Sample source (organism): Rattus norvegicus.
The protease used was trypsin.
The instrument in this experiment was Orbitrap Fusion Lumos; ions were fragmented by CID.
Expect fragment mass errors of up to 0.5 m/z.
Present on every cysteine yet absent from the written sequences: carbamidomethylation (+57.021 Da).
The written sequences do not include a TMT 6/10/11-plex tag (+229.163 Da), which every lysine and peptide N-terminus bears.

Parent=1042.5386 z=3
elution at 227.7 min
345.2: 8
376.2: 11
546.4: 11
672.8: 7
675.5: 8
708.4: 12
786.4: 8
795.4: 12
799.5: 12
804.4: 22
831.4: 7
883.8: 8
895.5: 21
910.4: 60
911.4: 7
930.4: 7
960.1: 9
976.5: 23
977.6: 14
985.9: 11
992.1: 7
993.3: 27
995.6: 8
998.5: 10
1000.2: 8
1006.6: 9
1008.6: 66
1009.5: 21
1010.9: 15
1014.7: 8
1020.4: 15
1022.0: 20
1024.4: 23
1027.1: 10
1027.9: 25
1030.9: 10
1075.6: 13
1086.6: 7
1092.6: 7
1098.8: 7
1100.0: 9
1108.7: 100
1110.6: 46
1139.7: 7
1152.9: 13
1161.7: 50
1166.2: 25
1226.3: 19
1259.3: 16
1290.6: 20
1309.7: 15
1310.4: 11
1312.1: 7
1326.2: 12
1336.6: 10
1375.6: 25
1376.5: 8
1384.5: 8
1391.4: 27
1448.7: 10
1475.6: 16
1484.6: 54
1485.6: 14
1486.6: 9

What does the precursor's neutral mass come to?
Computed: 3124.594 Da. Method: (m/z − 1.00728) × 3.

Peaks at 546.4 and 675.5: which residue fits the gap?
A difference of 129.1 is observed; it matches glutamate (E), residue mass 129.0.

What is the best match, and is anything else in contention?
DYTGEDVTPENFLAVLRGDEEAVK (0.99)

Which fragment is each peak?
b1 345.2
y1 376.2
y3 546.4
y4 675.5
y11²⁺ 708.4
y5-H2O 786.4
b5 795.4
b12²⁺ 799.5
y5 804.4
y14²⁺ 895.5
b6 910.4
b6 isotope 911.4
y15²⁺ 960.1
y7 976.5
y7 isotope 977.6
y16²⁺ 1008.6
b17²⁺ 1075.6
b8-H2O 1092.6
y18²⁺ 1108.7
b8 1110.6
b19²⁺ 1161.7
y19²⁺ 1166.2
b20²⁺ 1226.3
y21²⁺ 1259.3
b21²⁺ 1290.6
y22²⁺ 1309.7
b22²⁺ 1326.2
b10 1336.6
b23²⁺ 1375.6
y23²⁺ 1391.4